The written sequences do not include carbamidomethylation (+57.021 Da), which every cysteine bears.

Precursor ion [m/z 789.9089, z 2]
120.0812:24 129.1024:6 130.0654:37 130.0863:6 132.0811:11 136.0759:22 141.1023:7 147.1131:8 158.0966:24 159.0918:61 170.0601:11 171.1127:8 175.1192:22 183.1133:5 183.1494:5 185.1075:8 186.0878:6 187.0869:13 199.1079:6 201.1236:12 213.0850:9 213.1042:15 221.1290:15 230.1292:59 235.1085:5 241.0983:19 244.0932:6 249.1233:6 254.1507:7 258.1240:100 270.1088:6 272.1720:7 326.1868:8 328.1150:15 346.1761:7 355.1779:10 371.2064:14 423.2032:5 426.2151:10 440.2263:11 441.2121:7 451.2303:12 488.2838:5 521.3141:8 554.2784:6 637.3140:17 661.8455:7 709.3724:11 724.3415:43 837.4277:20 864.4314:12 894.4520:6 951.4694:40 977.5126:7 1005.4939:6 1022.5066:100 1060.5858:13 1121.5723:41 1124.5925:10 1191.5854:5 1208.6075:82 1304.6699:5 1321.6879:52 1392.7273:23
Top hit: WALSVANLSWFER, 99%
Elemental formula: C75H107N19O19; Monoisotopic mass: 1577.7991 Da; Mass error: +2.6 ppm; Neutral mass: 1577.803 Da; Order not fixed by the main ion series: F11-E12
What each peak is:
120.08 imm. F
159.09 imm. W
171.11 int VA
175.12 y1
183.11 int LS-18
186.09 int AN
201.12 int LS
230.13 a2
258.12 b2
371.21 b3
440.23 b4-18
451.23 y3
637.31 y4
724.34 y5
837.43 y6
951.47 y7
1022.51 y8
1121.57 y9
1191.59 y10-17
1208.61 y10
1304.67 y11-17
1321.69 y11
1392.73 y12

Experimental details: Proteins were proteolysed with trypsin. Fragmentation by HCD.